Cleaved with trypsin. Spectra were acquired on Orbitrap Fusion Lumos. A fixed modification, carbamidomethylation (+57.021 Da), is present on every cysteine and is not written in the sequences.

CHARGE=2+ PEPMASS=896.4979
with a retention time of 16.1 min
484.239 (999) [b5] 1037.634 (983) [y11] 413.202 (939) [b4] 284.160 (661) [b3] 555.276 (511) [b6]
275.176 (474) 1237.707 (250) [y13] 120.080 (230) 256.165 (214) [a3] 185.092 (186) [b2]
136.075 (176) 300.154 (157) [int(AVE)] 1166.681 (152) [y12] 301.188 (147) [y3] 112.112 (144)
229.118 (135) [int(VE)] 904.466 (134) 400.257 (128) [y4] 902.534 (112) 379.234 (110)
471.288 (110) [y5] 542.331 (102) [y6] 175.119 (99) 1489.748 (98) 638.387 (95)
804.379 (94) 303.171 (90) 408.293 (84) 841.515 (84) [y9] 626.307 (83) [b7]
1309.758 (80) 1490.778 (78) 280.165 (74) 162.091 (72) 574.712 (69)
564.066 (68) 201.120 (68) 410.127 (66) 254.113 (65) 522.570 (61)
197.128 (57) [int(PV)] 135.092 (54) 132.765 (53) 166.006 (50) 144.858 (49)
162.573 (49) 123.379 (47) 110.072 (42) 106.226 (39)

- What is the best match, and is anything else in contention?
  [Acetyl]-AAVEAAAEPVTVVAAVGPK
Estimated probability: 99%
Other contenders: -